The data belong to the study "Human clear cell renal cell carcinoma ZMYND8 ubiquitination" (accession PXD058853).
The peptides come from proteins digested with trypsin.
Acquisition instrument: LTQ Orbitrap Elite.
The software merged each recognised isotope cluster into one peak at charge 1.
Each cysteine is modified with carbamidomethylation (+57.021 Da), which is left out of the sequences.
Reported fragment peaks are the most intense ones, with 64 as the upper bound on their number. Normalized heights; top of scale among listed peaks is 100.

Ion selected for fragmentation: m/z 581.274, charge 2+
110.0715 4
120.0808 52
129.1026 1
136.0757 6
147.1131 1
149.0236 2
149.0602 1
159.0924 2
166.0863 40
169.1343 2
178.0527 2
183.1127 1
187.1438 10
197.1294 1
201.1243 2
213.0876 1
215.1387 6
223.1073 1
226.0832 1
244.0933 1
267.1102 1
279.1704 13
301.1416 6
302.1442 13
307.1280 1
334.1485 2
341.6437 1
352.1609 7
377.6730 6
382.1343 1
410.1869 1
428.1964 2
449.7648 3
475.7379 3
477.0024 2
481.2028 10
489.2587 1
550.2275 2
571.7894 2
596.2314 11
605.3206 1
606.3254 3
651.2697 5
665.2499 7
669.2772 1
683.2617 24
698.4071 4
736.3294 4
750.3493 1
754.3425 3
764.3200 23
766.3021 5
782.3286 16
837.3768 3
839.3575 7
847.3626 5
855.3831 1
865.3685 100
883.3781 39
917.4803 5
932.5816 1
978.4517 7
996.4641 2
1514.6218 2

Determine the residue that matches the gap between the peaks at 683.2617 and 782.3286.
With a residue mass of 99.0684, valine (V) matches the gap of 99.0669.

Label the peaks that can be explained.
166.0863	y1+
279.1704	y2+
352.1609	b3+
481.2028	b4+
596.2314	b5+
683.2617	b6+
782.3286	b7+
883.3781	b8+
996.4641	b9+
334.1485	b3-H2O+
665.2499	b6-H2O+
764.3200	b7-H2O+
865.3685	b8-H2O+
978.4517	b9-H2O+
855.3831	a8+
183.1127	internal VT-H2O
187.1438	internal TI-CO
197.1294	internal TI-H2O
201.1243	internal VT
215.1387	internal TI
267.1102	internal HE
382.1343	internal HED
110.0715	imm(H)
120.0808	imm(F)

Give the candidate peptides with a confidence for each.
DVHEDSVTIF
Confidence in the match: 0.99

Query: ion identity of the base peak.
It is b8-H2O+ at m/z 865.3685: the first 8 residues (DVHEDSVT), charge 1+ after loss of water.